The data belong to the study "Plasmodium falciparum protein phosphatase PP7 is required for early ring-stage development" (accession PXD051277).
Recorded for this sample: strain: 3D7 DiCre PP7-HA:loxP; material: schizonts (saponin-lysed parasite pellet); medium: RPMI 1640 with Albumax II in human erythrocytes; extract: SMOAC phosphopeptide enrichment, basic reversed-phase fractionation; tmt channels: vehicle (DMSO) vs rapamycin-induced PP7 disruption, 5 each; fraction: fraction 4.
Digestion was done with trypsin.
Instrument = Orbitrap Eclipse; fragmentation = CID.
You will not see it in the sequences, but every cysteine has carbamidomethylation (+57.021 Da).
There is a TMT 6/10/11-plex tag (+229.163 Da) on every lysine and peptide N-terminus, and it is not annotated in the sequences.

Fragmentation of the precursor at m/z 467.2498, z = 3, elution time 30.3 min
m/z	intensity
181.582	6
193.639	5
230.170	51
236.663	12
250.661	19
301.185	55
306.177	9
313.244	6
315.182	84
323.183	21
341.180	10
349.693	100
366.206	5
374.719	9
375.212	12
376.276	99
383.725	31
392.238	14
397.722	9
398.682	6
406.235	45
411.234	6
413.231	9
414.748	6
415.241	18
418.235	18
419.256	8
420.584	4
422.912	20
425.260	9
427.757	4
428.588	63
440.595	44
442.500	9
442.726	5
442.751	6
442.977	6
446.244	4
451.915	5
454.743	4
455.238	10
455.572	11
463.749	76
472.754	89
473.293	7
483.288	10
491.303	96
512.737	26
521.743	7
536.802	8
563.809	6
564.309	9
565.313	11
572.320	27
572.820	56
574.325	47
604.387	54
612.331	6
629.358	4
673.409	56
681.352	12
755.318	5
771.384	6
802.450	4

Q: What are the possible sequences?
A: RNES(ph)LDK
ID confidence: near certain, 99%

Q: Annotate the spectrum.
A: b_1^2 193.64, cleaved tag 230.17, b_2^2 250.66, b_3-18^2 306.18, b_3^2 315.18, b_4-98^2 349.69, y_1 376.28, b_4^2 398.68, b_5-98^2 406.24, b_6-98^2 463.75, y_2-18 473.29, b_2-17 483.29, y_2 491.30, b_6^2 512.74, y_3 604.39, b_3-17 612.33, b_3 629.36, y_4-98 673.41, y_4 771.38, y_5-98 802.45

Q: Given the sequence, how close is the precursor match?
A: Calculation gives m/z 467.2497, hence an error of +0.1 ppm.

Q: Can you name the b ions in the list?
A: b1, b2, b3, b4 and b6.

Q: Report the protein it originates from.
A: Splicing factor U2AF large subunit, putative (PF3D7_1468800, Q8IKE9), residues 195 to 201.

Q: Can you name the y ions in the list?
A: y1, y2, y3 and y4.